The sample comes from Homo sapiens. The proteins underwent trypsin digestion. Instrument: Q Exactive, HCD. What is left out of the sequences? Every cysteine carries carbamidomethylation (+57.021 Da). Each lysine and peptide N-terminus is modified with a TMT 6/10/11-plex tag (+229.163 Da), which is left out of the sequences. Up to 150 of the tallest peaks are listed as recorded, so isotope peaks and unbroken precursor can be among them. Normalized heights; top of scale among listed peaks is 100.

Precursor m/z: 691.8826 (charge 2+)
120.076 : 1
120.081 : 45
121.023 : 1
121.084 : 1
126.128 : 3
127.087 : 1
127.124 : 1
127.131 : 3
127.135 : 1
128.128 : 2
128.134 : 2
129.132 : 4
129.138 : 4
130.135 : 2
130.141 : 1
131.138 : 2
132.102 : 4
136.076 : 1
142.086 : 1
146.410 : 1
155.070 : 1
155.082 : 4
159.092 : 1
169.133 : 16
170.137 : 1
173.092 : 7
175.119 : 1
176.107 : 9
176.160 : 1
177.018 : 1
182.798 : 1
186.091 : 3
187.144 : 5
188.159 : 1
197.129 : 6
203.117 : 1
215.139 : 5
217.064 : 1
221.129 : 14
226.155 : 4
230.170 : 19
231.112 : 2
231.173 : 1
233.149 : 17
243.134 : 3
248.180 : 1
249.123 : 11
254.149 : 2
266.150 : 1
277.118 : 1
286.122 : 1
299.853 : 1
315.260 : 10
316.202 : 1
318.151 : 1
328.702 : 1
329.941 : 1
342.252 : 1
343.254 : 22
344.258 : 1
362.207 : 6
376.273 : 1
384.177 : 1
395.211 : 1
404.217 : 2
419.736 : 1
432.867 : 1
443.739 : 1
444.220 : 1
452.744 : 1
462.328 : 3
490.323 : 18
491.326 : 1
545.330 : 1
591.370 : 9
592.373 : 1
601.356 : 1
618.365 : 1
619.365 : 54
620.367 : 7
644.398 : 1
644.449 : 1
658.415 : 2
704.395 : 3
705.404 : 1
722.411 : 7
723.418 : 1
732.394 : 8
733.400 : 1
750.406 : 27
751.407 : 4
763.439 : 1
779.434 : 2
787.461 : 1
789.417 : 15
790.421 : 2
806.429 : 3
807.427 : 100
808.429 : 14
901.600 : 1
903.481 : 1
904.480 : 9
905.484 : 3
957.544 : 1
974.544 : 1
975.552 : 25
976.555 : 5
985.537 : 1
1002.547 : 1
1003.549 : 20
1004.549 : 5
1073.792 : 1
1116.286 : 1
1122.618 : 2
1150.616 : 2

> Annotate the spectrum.
  132.102 y1
  233.149 y2
  343.254 b1
  490.323 b2
  619.365 b3
  750.406 b4
  807.427 b5
  904.480 b6
  1003.549 b7
  1150.616 b8
  215.139 y2-H2O
  362.207 y3-H2O
  601.356 b3-H2O
  732.394 b4-H2O
  789.417 b5-H2O
  985.537 b7-H2O
  315.260 a1
  462.328 a2
  591.370 a3
  722.411 a4
  779.434 a5
  975.552 a7
  1122.618 a8
  127.087 internal-GP-CO
  155.082 internal-GP
  169.133 internal-PV-CO
  197.129 internal-PV
  221.129 internal-FT-CO
  231.112 internal-FT-H2O
  249.123 internal-FT
  254.149 internal-GPV
  277.118 internal-FE
  286.122 internal-MGP
  120.081 F immonium
  230.170 cleaved tag
  126.128 reporter ion
  127.124 reporter ion
  127.131 reporter ion
  127.135 reporter ion
  128.128 reporter ion
  128.134 reporter ion
  129.132 reporter ion
  129.138 reporter ion
  130.135 reporter ion
  130.141 reporter ion
  131.138 reporter ion
  121.084 F immonium iso1
  170.137 internal-PV-CO iso1
  231.173 cleaved tag iso1
  344.258 b1 iso1
  491.326 b2 iso1
  592.373 a3 iso1
  620.367 b3 iso1
  723.418 a4 iso1
  733.400 b4-H2O iso1
  751.407 b4 iso1
  790.421 b5-H2O iso1
  808.429 b5 iso1
  905.484 b6 iso1
  976.555 a7 iso1
  1004.549 b7 iso1

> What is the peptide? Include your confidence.
IFEMGPVFTL
Assignment confidence: very high, 99%
Runners-up: none close

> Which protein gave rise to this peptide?
Cytochrome c oxidase subunit 2 (MT-CO2, P00403), residues 218 to 227.